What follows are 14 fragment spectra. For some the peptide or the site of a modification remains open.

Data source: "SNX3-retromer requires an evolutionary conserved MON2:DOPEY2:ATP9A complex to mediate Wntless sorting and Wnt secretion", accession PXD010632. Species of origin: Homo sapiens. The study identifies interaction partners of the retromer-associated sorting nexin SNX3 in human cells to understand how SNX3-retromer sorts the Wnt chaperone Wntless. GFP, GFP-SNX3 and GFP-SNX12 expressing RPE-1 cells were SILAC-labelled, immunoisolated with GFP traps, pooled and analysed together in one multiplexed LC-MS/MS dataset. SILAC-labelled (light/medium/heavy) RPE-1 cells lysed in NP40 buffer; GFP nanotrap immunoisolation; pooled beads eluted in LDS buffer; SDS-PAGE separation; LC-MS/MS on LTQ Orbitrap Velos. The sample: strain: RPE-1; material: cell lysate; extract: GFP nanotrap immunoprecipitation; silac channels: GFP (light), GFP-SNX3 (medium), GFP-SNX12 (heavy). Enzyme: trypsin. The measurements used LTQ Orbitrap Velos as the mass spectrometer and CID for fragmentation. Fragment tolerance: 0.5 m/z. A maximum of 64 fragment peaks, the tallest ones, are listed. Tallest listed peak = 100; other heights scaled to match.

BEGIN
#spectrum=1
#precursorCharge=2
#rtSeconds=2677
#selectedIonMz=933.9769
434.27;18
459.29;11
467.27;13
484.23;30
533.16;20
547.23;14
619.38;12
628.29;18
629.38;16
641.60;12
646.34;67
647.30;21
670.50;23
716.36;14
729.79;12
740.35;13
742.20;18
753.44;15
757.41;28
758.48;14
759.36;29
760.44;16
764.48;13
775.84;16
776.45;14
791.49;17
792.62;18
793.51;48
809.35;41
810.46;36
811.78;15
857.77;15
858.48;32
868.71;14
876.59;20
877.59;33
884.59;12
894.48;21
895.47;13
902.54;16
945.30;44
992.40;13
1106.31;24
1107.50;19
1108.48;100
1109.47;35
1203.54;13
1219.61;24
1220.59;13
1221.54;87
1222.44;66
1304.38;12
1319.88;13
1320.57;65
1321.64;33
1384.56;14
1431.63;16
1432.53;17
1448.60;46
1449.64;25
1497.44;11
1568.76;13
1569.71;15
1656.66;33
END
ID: IPAHQVLYSTSGENASGK(+8)
How sure: 0.99
Other possibilities: none in contention
Calculated monoisotopic mass: 1865.9363 Da; Matched intensity: 67%; Neutral mass: 1865.939 Da; Order not shown by the fragments: G12-E13, N14-A15, S16-K18
Assignments:
- y5-NH3+, 467.27
- y5+, 484.23
- b5+, 547.23
- b6-H2O+, 628.29
- b6+, 646.34
- b6+ M+1, 647.30
- y7+, 670.50
- y8-NH3+ or b14-H2O++, 740.35
- b7-NH3+, 742.20
- y8+, 757.41
- y8+ M+1, 758.48
- b7+, 759.36
- b7+ M+1, 760.44
- y15++, 793.51
- y9+, 858.48
- y17++, 877.59
- a8+, 894.48
- y10+, 945.30
- b9-NH3+, 992.40
- y11+, 1108.48
- y11+ M+1, 1109.47
- y12-H2O+, 1203.54
- y12+, 1221.54
- y12+ M+1, 1222.44
- y13+, 1320.57
- y13+ M+1, 1321.64
- y14-NH3+, 1431.63
- y14-NH3+ M+1, 1432.53
- y14+, 1448.60
- y14+ M+1, 1449.64
- b15+, 1568.76
- b15+ M+1, 1569.71
- y16+, 1656.66

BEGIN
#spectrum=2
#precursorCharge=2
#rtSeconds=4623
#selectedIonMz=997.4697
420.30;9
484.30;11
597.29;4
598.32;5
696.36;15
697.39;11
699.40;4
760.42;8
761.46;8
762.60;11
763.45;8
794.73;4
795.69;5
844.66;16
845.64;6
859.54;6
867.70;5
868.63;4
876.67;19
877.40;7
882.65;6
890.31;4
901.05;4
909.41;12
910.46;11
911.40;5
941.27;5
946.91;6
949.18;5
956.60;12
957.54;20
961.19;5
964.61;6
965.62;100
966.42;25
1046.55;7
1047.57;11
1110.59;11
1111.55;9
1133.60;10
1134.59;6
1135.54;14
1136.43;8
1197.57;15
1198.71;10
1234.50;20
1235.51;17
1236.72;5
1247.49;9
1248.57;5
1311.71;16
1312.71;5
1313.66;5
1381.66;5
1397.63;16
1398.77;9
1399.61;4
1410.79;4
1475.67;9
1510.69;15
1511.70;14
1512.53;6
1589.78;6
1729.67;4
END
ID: LEYNYNSHNVYIM(ox)ADK(+4)
How sure: 0.99
Other possibilities: none in contention
Calculated monoisotopic mass: 1992.9189 Da; Matched intensity: 35%; Neutral mass: 1992.925 Da; Order not shown by the fragments: L1-E2, Y3-Y5, H8-N9, M13-K16
Assignments:
- y4+, 484.30
- y5+, 597.29
- b11++, 699.40
- y6+, 760.42
- y7+, 859.54
- y14++, 876.67
- y9+, 1110.59
- y9+ M+1, 1111.55
- b9+, 1135.54
- b9+ M+1, 1136.43
- y10+, 1197.57
- y10+ M+1, 1198.71
- b10+, 1234.50
- b10+ M+1, 1235.51
- y11+, 1311.71
- y11+ M+1, 1312.71
- b11+, 1397.63
- b11+ M+1, 1398.77
- b12+, 1510.69
- b12+ M+1, 1511.70

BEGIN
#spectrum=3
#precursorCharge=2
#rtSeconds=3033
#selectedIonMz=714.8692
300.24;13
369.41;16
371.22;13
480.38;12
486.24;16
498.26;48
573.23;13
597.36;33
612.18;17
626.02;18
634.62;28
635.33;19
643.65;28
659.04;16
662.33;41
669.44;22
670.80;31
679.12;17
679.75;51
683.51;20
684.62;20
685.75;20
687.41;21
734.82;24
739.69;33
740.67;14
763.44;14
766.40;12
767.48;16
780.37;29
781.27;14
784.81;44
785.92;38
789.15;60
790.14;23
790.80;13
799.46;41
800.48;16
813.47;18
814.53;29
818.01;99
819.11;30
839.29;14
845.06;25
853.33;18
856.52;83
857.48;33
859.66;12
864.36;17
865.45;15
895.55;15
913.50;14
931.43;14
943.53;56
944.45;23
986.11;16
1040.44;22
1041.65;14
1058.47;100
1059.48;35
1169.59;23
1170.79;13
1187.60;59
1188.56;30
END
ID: AAVEDSGTTVETIK(+8)
How sure: 0.99
Other possibilities: none in contention
Calculated monoisotopic mass: 1427.7235 Da; Matched intensity: 39%; Neutral mass: 1427.724 Da; Order not shown by the fragments: A1-V3, E11-K14
Assignments:
- b4+, 371.22
- b5+, 486.24
- y4+, 498.26
- b6+, 573.23
- y5+, 597.36
- b7-H2O+, 612.18
- y7+, 799.46
- y7+ M+1, 800.48
- y8+, 856.52
- y8+ M+1, 857.48
- b10-H2O+, 913.50
- b10+, 931.43
- y9+, 943.53
- y9+ M+1, 944.45
- y10+, 1058.47
- y10+ M+1, 1059.48
- y11-H2O+, 1169.59
- y11-H2O+ M+1, 1170.79
- y11+, 1187.60
- y11+ M+1, 1188.56

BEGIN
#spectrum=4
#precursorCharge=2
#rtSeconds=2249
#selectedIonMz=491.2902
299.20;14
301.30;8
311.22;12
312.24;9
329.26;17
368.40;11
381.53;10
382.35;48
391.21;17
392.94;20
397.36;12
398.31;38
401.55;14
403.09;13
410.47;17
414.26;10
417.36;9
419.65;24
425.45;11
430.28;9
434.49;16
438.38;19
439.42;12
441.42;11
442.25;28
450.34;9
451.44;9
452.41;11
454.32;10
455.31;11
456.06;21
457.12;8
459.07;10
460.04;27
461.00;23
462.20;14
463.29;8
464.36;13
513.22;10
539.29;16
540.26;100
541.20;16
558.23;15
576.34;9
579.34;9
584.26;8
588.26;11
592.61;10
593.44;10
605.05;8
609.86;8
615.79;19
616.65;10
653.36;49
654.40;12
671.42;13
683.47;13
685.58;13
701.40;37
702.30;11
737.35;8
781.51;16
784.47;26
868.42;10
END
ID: ISQLAAVNR(+10)
How sure: 0.99
Other possibilities: none in contention
Calculated monoisotopic mass: 980.5642 Da; Matched intensity: 31%; Neutral mass: 980.566 Da; Order not shown by the fragments: I1-S2, N8-R9
Assignments:
- y2+, 299.20
- a3+, 301.30
- b3-H2O+, 311.22
- b3+, 329.26
- y3+, 398.31
- b4+, 442.25
- y5+, 540.26
- y5+ M+1, 541.20
- y6+, 653.36
- y6+ M+1, 654.40
- b7+, 683.47
- y7+, 781.51

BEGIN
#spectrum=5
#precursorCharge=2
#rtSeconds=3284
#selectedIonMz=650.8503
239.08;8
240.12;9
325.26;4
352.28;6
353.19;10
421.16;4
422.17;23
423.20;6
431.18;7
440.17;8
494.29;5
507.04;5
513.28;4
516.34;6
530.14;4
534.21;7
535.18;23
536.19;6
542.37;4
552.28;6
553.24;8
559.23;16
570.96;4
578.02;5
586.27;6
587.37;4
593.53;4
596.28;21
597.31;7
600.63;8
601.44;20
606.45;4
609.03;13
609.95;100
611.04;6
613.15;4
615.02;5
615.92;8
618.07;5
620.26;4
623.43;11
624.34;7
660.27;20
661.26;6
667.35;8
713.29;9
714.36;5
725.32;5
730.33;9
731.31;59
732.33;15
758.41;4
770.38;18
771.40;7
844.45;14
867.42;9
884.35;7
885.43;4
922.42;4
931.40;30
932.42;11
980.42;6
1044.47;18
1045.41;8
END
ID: QQISLATQM(ox)VR(+10)
How sure: 0.99
Other possibilities: none in contention
Calculated monoisotopic mass: 1299.6844 Da; Matched intensity: 39%; Neutral mass: 1299.686 Da; Order not shown by the fragments: M9-R11
Assignments:
- b2-H2O+, 239.08
- b2-NH3+, 240.12
- b3-H2O+, 352.28
- b3-NH3+, 353.19
- y3+, 431.18
- b4-NH3+, 440.17
- b5-H2O+, 552.28
- b5-NH3+, 553.24
- y4+, 559.23
- y5+, 660.27
- y5+ M+1, 661.26
- y6-H2O+, 713.29
- b7-NH3+, 725.32
- y6+, 731.31
- y6+ M+1, 732.33
- y7+, 844.45
- y8+, 931.40
- y8+ M+1, 932.42
- y9+, 1044.47
- y9+ M+1, 1045.41

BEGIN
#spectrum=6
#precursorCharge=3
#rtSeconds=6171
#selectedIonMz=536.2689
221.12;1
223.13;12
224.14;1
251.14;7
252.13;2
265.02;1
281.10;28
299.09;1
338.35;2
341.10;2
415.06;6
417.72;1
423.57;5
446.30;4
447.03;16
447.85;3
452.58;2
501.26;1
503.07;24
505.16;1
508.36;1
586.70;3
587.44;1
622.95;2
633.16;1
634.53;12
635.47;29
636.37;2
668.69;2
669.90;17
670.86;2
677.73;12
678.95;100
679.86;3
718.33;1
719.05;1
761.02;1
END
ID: SYSPYDMLESIR(+10)K(+8)
How sure: 0.80
Other possibilities: none in contention
Neutral mass: 1605.785 Da
Assignments:
- a2+, 223.13
- b2+, 251.14
- b3+, 338.35
- y9++, 586.70
- y10++, 635.47
- y11-H2O++, 669.90
- y11++, 678.95

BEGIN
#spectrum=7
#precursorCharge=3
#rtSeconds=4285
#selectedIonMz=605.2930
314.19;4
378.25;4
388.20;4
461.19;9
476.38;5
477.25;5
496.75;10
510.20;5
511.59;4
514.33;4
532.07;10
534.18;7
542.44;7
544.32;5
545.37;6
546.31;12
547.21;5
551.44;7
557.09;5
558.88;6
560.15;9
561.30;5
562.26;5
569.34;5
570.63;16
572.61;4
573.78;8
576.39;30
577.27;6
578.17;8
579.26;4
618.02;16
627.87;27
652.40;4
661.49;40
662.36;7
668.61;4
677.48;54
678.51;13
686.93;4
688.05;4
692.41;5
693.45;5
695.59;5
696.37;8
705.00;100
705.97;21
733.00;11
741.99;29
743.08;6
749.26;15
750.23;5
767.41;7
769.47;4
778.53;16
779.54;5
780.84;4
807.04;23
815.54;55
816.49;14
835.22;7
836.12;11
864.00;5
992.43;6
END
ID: SPFEVYVDKSQGD(cam)ASK
How sure: 0.70
Other possibilities: none in contention
Neutral mass: 1812.857 Da
Assignments:
- b4+, 461.19
- y9++, 496.75
- y5+, 534.18
- y10++, 546.31
- b5+, 560.15
- b5+ M+1, 561.30
- y15+++, 576.39
- y11++, 627.87
- y12++, 677.48
- y13-H2O++, 733.00
- y13++, 741.99
- y7+, 749.26
- y7+ M+1, 750.23
- y14++, 815.54
- y15++, 864.00
- y9+, 992.43

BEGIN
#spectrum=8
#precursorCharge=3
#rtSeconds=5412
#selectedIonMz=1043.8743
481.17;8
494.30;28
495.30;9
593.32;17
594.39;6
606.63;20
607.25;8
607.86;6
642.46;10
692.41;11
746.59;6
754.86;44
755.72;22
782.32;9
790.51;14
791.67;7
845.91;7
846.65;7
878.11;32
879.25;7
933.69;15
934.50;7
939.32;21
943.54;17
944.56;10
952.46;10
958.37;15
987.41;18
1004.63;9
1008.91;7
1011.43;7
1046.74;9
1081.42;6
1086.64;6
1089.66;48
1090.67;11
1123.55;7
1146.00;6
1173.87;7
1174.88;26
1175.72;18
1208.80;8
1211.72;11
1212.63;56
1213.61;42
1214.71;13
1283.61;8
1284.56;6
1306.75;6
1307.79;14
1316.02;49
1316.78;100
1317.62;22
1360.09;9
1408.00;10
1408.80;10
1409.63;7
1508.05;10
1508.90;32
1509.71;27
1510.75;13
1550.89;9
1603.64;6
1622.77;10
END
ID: VASGPSPGEGISPQSAQAPQAPGDNHVVPVLR(+10)
How sure: 0.90
Other possibilities: none in contention
Calculated monoisotopic mass: 3128.5878 Da; Matched intensity: 58%; Neutral mass: 3128.601 Da; Order not shown by the fragments: V1-A2, P7-E9, S12-Q14, S15-Q17, P19-Q20, P22-D24, N25-H26, P29-R32
Assignments:
- b6-H2O+, 481.17
- y4+, 494.30
- y4+ M+1, 495.30
- y5+, 593.32
- y5+ M+1, 594.39
- y12++, 642.46
- y6+, 692.41
- y14++, 754.86
- b9+, 782.32
- y15++, 790.51
- y26+++, 878.11
- y18++, 933.69
- y28+++, 939.32
- y8+, 943.54
- y8+ M+1, 944.56
- b11+, 952.46
- y29+++, 958.37
- y30+++, 987.41
- y21++, 1089.66
- y22++, 1146.00
- y23++, 1174.88
- y11+, 1212.63
- y11+ M+1, 1213.61
- y12+, 1283.61
- y12+ M+1, 1284.56
- y26++, 1316.02
- y27++, 1360.09
- y14+, 1508.90
- y14+ M+1, 1509.71

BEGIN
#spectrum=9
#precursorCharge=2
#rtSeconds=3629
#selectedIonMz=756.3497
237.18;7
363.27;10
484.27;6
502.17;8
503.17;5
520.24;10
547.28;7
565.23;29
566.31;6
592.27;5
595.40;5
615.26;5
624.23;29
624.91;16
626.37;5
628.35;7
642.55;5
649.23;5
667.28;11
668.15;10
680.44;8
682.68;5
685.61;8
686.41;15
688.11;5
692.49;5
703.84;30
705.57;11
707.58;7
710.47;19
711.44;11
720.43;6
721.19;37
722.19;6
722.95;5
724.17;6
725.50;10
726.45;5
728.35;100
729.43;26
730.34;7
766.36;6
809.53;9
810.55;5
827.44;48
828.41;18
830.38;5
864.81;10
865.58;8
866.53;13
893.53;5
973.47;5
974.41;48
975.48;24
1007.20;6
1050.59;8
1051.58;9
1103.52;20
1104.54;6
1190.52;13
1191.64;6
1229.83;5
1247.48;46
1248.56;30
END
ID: TYGSEFVYSDHAK(+8)
How sure: 0.99
Other possibilities: none in contention
Calculated monoisotopic mass: 1510.6820 Da; Matched intensity: 57%; Neutral mass: 1510.685 Da; Order not shown by the fragments: T1-Y2, S9-D10, H11-K13
Assignments:
- a2+, 237.18
- y3+, 363.27
- b5-H2O+, 520.24
- y5-H2O+, 547.28
- y5+, 565.23
- y5+ M+1, 566.31
- y11++, 624.23
- b6-H2O+, 667.28
- y6+, 728.35
- y6+ M+1, 729.43
- b7-H2O+, 766.36
- y7+, 827.44
- y7+ M+1, 828.41
- y8+, 974.41
- y8+ M+1, 975.48
- y9+, 1103.52
- y9+ M+1, 1104.54
- y10+, 1190.52
- y10+ M+1, 1191.64
- y11+, 1247.48
- y11+ M+1, 1248.56

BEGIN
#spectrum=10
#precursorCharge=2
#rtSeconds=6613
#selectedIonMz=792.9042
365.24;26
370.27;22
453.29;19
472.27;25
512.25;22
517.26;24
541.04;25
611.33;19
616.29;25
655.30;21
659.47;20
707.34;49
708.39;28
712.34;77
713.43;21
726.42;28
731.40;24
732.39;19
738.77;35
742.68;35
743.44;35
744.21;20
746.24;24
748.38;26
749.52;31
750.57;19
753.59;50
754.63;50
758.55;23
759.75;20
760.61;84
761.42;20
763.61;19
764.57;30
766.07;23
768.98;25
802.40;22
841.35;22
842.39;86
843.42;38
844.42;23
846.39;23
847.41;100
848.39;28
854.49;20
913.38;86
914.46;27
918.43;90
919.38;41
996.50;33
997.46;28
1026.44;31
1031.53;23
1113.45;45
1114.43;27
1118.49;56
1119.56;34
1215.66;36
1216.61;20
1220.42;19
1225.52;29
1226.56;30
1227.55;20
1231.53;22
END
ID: NPFLSLAAC(cam)VM(ox)PSR(+6)
How sure: 0.99
Other possibilities: none in contention
Calculated monoisotopic mass: 1583.7895 Da; Matched intensity: 26%; Neutral mass: 1583.794 Da; Order not shown by the fragments: N1-F3, A8-C9, P12-R14
Assignments:
- y3+, 365.24
- b4+, 472.27
- y4+, 512.25
- y5+, 611.33
- b6-NH3+, 655.30
- b7-NH3+, 726.42
- y7+, 842.39
- y7+ M+1, 843.42
- y8+, 913.38
- y8+ M+1, 914.46
- y9+, 1026.44
- y10+, 1113.45
- y10+ M+1, 1114.43
- b11+, 1220.42
- y11+, 1226.56
- y11+ M+1, 1227.55

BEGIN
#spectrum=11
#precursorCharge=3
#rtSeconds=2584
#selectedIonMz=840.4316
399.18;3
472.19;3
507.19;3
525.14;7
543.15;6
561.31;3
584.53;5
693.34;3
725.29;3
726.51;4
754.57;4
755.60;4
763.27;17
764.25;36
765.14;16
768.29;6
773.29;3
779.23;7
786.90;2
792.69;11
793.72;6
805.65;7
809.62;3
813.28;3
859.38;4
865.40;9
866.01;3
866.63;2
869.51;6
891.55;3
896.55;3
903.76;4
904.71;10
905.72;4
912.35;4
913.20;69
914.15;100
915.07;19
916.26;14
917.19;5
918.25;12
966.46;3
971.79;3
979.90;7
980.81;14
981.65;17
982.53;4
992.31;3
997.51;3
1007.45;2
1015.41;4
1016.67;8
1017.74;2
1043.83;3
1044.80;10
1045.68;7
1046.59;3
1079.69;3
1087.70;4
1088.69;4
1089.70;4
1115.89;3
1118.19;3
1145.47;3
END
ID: GSSGGSGAK(+4)PSDAASEAAR(+6)PATSTLNR(+6)
How sure: 0.90
Other possibilities: none in contention
Calculated monoisotopic mass: 2518.2712 Da; Matched intensity: 32%; Neutral mass: 2518.273 Da; Order not shown by the fragments: G1-S2, S3-G5, S6-A8, P10-D12, A13-P20, A21-R27
Assignments:
- b7-H2O+, 472.19
- b8+, 561.31
- y15++, 764.25
- y7+, 768.29
- y25+++, 792.69
- b11-H2O+, 859.38
- y8+ or y17++, 865.40
- y18++, 914.15
- b12+, 992.31
- y22++, 1087.70

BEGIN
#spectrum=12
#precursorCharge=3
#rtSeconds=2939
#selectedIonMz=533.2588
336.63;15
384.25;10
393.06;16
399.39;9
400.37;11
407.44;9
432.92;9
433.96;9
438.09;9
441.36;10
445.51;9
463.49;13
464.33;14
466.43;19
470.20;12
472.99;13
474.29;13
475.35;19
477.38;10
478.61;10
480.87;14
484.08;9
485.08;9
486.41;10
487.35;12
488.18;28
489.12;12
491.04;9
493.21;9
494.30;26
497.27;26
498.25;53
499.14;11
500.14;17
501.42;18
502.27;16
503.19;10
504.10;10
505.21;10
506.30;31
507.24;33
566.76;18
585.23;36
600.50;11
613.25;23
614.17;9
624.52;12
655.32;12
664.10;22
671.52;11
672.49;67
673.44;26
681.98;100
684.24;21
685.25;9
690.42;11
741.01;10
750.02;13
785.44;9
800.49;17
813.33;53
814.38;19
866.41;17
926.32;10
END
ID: HQAFEAELSANQSR(+10)
How sure: 0.99
Other possibilities: none in contention
Calculated monoisotopic mass: 1596.7520 Da; Matched intensity: 34%; Neutral mass: 1596.755 Da; Order not shown by the fragments: H1-E5, A10-R14
Assignments:
- b7++, 407.44
- y9++, 493.21
- b9-H2O++, 498.25
- b9++, 507.24
- y5+, 585.23
- b5+, 613.25
- b5+ M+1, 614.17
- y6+, 672.49
- y6+ M+1, 673.44
- b6+, 684.24
- b6+ M+1, 685.25
- y7+, 785.44
- b7+, 813.33
- b7+ M+1, 814.38
- b8+, 926.32

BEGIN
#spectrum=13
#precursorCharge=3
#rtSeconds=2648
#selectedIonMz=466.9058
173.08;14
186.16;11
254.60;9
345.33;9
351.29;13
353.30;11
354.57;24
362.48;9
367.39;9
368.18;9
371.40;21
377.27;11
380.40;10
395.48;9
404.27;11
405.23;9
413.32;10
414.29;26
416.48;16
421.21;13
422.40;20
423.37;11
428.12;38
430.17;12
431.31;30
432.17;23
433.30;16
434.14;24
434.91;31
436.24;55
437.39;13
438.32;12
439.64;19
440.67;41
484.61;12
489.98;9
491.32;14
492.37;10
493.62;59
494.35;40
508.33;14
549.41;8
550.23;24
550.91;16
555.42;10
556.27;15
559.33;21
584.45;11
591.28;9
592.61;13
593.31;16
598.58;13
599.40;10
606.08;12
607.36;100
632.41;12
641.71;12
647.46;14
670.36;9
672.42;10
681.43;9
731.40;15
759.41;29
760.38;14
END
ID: ANNIDYTVHSVR(+10)
How sure: 0.99
Other possibilities: none in contention
Calculated monoisotopic mass: 1397.6927 Da; Matched intensity: 23%; Neutral mass: 1397.696 Da; Order not shown by the fragments: A1-I4, Y6-T7, S10-R12
Assignments:
- b2+ or y3++, 186.16
- y3+, 371.40
- b4+, 413.32
- y7++, 436.24
- y8++, 493.62
- y4+, 508.33
- y5+, 607.36

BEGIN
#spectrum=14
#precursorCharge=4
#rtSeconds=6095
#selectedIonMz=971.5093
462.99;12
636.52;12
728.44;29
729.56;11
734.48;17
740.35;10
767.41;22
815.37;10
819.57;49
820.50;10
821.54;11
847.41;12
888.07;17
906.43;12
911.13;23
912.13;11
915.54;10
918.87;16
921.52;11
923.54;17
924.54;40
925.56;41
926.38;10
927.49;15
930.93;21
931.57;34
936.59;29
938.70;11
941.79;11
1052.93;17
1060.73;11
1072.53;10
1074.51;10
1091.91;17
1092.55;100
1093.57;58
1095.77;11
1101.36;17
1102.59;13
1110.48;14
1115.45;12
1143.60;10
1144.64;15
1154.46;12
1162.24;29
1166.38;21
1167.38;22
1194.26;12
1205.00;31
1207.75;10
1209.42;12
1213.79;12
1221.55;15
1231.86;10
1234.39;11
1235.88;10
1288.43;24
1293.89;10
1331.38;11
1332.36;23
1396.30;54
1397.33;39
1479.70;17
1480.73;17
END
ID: R(+10)VEIQMPK(+8)PAEAPTAPSPAQTLENSEPAPVSQLQSR(+10)
How sure: 0.90
Other possibilities: none in contention
Calculated monoisotopic mass: 3881.9940 Da; Matched intensity: 47%; Neutral mass: 3882.008 Da; Order not shown by the fragments: R1-Q5, P7-E11, A12-A15, P16-T21, L22-N24, P27-A28, P29-V30, S31-L33, S35-R36
Assignments:
- y8++, 462.99
- b5+, 636.52
- y6+, 728.44
- y6+ M+1, 729.56
- b6+, 767.41
- b15++, 819.57
- b7-NH3+, 847.41
- y8-H2O+, 906.43
- y8+, 924.54
- b26+++, 931.57
- y10+, 1092.55
- y10+ M+1, 1093.57
- b21++, 1110.48
- b33+++, 1162.24
- b34+++, 1205.00
- y11+, 1221.55
- b24++, 1288.43
- y25++, 1293.89
- b26++, 1396.30
- b28++, 1480.73